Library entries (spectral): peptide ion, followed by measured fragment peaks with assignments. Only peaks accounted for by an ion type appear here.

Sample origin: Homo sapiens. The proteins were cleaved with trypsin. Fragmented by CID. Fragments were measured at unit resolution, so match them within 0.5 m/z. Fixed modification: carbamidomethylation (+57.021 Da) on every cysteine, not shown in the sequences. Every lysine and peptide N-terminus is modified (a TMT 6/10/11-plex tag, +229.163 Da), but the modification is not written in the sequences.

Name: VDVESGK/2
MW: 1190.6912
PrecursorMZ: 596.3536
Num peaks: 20
301.22 11 a1+
329.26 16 b1+
376.35 15 y1+
433.31 17 y2+
444.29 100 b2+
445.25 18 b2+ isotope
515.17 7 a3+
520.34 49 y3+
521.45 7 y3+ isotope
543.28 27 b3+
587.53 35 prec-H2O++
649.39 32 y4+
672.33 38 b4+
673.30 15 b4+ isotope
748.43 81 y5+
749.46 21 y5+ isotope
759.39 10 b5+
816.47 17 b6+
863.43 55 y6+
864.43 16 y6+ isotope
Chance of being right: 99%

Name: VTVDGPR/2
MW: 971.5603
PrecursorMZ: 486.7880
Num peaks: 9
175.09 5 y1+
312.18 3 y3-NH3+
329.21 84 y3+ or b1+
430.30 2 b2+
477.72 9 prec-H2O++
529.37 2 b3+
644.38 100 y6+
645.38 30 y6+ isotope
701.41 3 b5+
Chance of being right: 95%

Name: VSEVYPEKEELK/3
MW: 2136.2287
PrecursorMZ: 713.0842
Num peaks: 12
489.36 21 y2+
545.36 24 b3+
552.93 52 y5++
644.41 26 b4+
666.10 100 y7++
707.26 29 prec-H2O+++
747.51 57 y4+
797.30 37 y9++
807.51 33 b5+
825.02 57 b10++
905.15 94 y11++
1033.54 17 b7+
Chance of being right: 99%